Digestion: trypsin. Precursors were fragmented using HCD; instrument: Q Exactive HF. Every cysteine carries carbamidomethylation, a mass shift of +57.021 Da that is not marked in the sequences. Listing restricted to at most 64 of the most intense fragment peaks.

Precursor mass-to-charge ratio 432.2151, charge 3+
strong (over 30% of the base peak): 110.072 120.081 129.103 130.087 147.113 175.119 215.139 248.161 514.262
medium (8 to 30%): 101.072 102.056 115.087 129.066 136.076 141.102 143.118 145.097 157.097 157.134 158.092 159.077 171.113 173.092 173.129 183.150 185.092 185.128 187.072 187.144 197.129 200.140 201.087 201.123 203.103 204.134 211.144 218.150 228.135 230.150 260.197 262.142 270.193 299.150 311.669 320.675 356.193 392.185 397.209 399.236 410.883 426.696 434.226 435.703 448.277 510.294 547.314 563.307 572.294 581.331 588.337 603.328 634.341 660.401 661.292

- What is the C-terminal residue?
  It is lysine (K).

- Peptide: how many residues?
  It contains 11 residues.

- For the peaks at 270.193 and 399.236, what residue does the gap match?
  The spacing of 129.043 matches glutamate (E), whose residue mass is 129.043.

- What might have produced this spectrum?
  RLEDM(ox)ADSITK
Probability correct: 99%

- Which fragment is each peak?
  {"y1": 147.113, "y1-18": 129.103, "y1-17": 130.087, "b4": 514.262, "y2": 248.161, "imm E": 102.056, "y5": 563.307, "b2": 270.193, "y4": 448.277, "y6": 634.341, "b3": 399.236, "y2-18": 230.150, "b5": 661.292, "prec-64^3+": 410.883}